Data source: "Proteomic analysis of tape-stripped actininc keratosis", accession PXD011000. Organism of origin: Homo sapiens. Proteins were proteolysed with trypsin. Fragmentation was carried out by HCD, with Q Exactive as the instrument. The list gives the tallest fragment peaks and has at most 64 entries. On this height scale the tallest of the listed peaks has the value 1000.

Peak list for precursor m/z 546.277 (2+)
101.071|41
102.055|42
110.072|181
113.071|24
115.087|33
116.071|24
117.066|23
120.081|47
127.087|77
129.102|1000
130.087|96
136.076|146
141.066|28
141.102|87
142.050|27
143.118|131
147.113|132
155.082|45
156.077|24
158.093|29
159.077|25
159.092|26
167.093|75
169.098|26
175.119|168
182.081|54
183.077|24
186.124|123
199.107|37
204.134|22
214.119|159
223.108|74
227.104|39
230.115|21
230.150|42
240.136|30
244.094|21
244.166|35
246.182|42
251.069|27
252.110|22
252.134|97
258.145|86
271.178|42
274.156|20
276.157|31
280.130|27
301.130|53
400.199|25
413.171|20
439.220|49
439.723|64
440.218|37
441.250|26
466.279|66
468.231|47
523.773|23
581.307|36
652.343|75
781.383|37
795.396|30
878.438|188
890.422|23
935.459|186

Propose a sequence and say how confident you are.
[+57.0215]-VGPEADKYR
Probability: 0.85

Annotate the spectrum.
{"102.055": "immonium E", "127.087": "int(GP-CO)", "129.102": "a1", "136.076": "immonium Y", "155.082": "int(GP)", "158.093": "y1-NH3", "175.119": "y1", "186.124": "a2", "199.107": "int(PE-CO)", "214.119": "b2", "227.104": "int(PE)", "439.723": "y7++", "440.218": "b4", "466.279": "y3", "468.231": "y8++", "581.307": "y4", "652.343": "y5", "781.383": "y6", "878.438": "y7", "935.459": "y8"}

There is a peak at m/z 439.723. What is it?
The peak at m/z 439.723 is y7++: the last 7 residues (PEADKYR), charge 2+.

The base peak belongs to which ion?
Identity of m/z 129.102: a1 - the first residue (V), charge 1+, minus CO.

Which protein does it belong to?
Fibrinogen gamma chain (FGG, P02679), residues 293 to 301.

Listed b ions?
b2 and b4.